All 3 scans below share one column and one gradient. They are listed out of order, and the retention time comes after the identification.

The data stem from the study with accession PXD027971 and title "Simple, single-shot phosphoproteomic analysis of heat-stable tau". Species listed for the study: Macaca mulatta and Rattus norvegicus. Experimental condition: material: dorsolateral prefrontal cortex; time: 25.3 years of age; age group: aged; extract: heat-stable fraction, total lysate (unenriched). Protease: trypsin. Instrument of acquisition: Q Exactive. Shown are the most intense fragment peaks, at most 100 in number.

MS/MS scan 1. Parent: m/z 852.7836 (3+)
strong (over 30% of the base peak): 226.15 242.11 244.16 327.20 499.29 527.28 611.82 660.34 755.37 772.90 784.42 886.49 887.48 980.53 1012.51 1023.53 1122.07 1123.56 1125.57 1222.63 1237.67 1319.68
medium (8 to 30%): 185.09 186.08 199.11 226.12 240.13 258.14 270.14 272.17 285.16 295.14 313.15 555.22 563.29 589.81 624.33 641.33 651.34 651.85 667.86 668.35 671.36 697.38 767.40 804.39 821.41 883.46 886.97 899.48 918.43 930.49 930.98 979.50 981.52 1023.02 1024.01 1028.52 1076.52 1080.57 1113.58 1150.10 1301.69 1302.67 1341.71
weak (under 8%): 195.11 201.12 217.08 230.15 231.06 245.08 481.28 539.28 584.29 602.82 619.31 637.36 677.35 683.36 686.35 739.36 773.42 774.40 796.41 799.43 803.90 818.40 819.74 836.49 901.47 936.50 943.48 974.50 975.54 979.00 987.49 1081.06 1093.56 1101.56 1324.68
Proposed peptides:
* TGVPTKAEPMPKPPPETTPTPGTPK, probability 99%
Fragment assignments: y(2) 244.16 | y(5) 499.29 | y(7) 697.38 | y(9) 899.48 | y(10) 1028.52 | y(11) 1125.57 | y(11)^2+ 563.29 | y(12) 1222.63 | y(12)^2+ 611.82 | y(13) 1319.68 | y(13)^2+ 660.34 | y(17)^2+ 886.97 | y(22)^2+ 1150.10 | b(3) 258.14 | b(8) 784.42 | b(10) 1012.51 | b(12) 1237.67 | b(13)^2+ 667.86 | b(18)^2+ 930.49 | b(19)^2+ 979.00 | y(2)-18 226.15 | y(3)-18 327.20 | y(5)-18 481.28 | y(12)-18^2+ 602.82 | y(13)-18 1301.69 | y(13)-18^2+ 651.34 | b(3)-18 240.13 | b(7)-18 637.36 | a(3) 230.15 | internal PP 195.11 | internal PT 199.11 | internal PTKAE 527.28 | internal PTKAEP 624.33
Recorded at 73.8 min

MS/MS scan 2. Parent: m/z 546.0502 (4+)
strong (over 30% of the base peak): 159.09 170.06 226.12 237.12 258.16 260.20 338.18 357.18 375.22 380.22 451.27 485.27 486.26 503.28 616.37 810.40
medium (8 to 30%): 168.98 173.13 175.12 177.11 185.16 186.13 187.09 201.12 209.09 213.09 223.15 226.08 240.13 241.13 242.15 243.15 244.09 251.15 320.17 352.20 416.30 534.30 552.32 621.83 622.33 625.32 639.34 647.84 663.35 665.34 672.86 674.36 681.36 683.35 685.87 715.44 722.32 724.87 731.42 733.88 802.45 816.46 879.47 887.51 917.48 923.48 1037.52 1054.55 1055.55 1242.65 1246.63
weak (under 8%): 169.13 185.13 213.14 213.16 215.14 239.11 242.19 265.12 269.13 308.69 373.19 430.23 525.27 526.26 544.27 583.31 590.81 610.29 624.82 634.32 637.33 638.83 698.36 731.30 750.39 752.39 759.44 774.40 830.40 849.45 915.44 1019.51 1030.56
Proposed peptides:
* VTHLTEELNKEATVIQDLK, probability 99%
Fragment assignments: y(2) 260.20 | y(3) 375.22 | y(4) 503.28 | y(5) 616.37 | y(5)^2+ 308.69 | y(8) 887.51 | b(2) 201.12 | b(3) 338.18 | b(4) 451.27 | b(5) 552.32 | b(6) 681.36 | b(7) 810.40 | b(8) 923.48 | b(9) 1037.52 | b(11)^2+ 647.84 | b(12)^2+ 683.35 | b(13)^2+ 733.88 | y(2)-18 242.19 | y(4)-18 485.27 | y(4)-17 486.26 | b(3)-18 320.17 | b(5)-18 534.30 | b(6)-18 663.35 | b(9)-18 1019.51 | b(11)-18^2+ 638.83 | b(13)-18^2+ 724.87 | b(14)-18^2+ 774.40 | a(2) 173.13 | internal VI-28 185.16 | internal VI 213.16 | internal LT 215.14 | internal HL-28 223.15 | internal TH 239.11 | internal IQ 242.15 | internal NK 243.15 | internal QD 244.09 | internal HL 251.15 | internal THL 352.20 | internal ELN 357.18 | internal KEAT 430.23 | b(11)-18^2+ isotope 639.34
Recorded at 152.4 min

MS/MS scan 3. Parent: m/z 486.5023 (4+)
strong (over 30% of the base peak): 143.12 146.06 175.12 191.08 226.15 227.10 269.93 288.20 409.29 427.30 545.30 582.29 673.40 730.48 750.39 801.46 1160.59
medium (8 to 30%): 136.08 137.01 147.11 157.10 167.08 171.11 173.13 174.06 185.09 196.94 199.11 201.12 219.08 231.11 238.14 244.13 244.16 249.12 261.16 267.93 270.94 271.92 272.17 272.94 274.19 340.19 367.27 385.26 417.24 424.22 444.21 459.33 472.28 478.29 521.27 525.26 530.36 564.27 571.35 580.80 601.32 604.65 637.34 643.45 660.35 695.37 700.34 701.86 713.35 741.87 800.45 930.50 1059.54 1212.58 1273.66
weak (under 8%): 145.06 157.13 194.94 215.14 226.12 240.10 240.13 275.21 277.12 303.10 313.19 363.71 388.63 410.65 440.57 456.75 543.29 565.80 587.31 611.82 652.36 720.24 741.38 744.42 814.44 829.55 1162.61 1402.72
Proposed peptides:
* MSPKPELTEEQKQEIR, probability 99%
Fragment assignments: y(1) 175.12 | y(2) 288.20 | y(3) 417.24 | y(4) 545.30 | y(5) 673.40 | y(6) 801.46 | y(7) 930.50 | y(8) 1059.54 | y(9) 1160.59 | y(9)^2+ 580.80 | y(10) 1273.66 | y(10)^2+ 637.34 | y(11) 1402.72 | y(11)^2+ 701.86 | y(12)^2+ 750.39 | y(13)^2+ 814.44 | y(13)^3+ 543.29 | y(15)^3+ 604.65 | b(2) 219.08 | y(7)-18^2+ 456.75 | y(8)-18^2+ 521.27 | y(12)-18^2+ 741.38 | y(12)-17^2+ 741.87 | a(2) 191.08 | internal SPK 313.19 | internal PEL 340.19
Recorded at 66.9 min